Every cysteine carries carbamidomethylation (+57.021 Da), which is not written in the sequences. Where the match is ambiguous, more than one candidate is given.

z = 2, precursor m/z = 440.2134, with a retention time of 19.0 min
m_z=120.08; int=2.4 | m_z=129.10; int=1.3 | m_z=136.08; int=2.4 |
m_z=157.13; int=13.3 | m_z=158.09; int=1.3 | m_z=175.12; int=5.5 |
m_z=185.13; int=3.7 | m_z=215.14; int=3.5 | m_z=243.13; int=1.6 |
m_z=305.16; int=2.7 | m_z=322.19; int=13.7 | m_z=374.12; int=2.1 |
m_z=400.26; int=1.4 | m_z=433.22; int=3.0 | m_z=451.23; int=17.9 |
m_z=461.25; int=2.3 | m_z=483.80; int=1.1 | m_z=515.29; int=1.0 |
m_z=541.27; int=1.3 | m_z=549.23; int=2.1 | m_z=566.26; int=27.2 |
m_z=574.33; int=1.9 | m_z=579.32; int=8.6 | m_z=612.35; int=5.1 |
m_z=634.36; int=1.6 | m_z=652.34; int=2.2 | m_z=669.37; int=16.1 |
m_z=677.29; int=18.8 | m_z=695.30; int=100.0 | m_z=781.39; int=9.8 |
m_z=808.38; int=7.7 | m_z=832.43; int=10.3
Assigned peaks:
y1	175.12
y2	322.19
y3	451.23
y4	566.26
y5	695.30
y6	808.38
b2	185.13
y1-17	158.09
y2-17	305.16
y3-18	433.22
y4-17	549.23
y5-18	677.29
a2	157.13
int LE-28	215.14
int LE	243.13
int EDE	374.12
F immonium	120.08
Potential peptides:
* ALEDEFR	99%
PTMs: none | Theoretical neutral mass: 878.4134 Da | Mass error: -1.3 ppm | Matched intensity: 77% | Bond coverage: 6 of 6 | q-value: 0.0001 | Protein match: H(+)-transporting two-sector ATPase (CHLRE_10g461050v5, A8I164) | Protein positions: 610-616 | Taxon: Chlamydomonas reinhardtii | Stretches of unproven order: none

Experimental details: The sample was obtained from Chlamydomonas reinhardtii. Digestion enzyme: trypsin. Tandem mass spectra were obtained on Q Exactive HF.